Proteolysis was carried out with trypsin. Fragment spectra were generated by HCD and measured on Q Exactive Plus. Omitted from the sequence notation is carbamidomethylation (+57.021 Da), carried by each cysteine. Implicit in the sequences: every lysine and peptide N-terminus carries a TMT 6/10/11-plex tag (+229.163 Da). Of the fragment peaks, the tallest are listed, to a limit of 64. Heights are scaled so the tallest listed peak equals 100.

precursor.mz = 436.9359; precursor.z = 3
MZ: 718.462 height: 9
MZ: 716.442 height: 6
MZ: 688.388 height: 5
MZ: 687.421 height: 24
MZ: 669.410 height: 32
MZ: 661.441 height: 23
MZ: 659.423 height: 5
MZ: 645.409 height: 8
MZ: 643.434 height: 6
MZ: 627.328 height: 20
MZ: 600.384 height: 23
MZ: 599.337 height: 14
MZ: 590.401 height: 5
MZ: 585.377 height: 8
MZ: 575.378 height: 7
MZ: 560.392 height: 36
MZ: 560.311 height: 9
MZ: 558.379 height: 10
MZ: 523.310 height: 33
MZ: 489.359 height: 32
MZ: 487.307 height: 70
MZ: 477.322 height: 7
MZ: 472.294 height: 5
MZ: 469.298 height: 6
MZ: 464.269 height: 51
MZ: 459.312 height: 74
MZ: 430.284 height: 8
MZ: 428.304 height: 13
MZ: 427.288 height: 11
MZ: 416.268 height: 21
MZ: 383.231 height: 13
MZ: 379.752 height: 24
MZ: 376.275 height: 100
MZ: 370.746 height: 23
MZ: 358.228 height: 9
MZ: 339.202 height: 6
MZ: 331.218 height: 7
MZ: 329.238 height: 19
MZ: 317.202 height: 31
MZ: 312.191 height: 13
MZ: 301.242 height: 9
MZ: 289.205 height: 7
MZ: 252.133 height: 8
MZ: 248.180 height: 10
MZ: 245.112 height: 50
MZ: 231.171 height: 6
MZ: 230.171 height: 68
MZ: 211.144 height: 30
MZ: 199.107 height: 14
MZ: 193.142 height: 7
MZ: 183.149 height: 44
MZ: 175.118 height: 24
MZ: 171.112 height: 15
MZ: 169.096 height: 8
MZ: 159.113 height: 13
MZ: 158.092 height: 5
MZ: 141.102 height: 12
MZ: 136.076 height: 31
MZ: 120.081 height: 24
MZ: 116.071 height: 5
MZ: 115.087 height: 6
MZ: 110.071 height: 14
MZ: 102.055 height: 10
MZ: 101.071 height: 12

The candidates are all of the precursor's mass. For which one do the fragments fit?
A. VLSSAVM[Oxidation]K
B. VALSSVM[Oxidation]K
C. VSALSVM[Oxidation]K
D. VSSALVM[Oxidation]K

Final answer: C, VSALSVM[Oxidation]K.

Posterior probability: 99%
What each peak is: 376.275 y_1; 523.310 y_2; 329.238 b_1; 416.268 b_2; 487.307 b_3; 600.384 b_4; 687.421 b_5; 558.379 y_3-CH4SO; 645.409 y_4-CH4SO; 469.298 b_3-H2O; 669.410 b_5-H2O; 301.242 a_1; 459.312 a_3; 659.423 a_5; 230.171 cleaved tag